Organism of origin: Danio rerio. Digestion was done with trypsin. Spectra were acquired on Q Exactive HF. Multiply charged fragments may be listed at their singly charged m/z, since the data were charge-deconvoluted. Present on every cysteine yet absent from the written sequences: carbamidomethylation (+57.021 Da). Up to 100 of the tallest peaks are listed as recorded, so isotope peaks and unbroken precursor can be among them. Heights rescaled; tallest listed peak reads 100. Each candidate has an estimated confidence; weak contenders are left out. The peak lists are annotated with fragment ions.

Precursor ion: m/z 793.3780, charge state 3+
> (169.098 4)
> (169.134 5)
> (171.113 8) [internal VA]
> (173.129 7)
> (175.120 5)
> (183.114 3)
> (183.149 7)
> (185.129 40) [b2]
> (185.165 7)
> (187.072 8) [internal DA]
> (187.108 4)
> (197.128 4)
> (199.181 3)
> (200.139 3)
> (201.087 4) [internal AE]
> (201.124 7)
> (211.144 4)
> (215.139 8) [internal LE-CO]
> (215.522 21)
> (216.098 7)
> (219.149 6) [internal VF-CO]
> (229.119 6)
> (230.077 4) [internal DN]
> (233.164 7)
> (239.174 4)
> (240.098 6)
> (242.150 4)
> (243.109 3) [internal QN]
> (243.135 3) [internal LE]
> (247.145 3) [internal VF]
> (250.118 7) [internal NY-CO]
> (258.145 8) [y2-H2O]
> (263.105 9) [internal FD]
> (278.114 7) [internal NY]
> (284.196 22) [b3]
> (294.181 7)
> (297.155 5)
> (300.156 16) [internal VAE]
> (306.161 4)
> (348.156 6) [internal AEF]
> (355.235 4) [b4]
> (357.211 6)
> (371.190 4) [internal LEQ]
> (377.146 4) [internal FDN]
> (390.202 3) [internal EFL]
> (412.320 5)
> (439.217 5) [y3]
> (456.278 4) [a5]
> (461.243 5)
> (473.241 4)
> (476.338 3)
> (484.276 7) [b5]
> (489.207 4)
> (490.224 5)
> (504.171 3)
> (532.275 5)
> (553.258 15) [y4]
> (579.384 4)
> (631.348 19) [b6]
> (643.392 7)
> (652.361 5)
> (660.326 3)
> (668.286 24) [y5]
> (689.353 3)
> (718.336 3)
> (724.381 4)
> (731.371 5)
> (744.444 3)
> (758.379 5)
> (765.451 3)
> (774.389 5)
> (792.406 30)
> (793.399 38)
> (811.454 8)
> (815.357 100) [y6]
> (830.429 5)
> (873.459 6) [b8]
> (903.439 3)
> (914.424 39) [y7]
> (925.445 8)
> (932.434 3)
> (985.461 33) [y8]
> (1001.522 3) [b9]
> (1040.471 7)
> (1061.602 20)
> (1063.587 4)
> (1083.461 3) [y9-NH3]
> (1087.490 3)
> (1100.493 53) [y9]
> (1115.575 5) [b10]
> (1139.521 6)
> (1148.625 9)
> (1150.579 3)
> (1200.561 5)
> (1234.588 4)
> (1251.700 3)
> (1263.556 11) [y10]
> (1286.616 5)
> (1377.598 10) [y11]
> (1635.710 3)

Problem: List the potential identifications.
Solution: ALVAEFLEQNYDAVFDNYEK, 0.99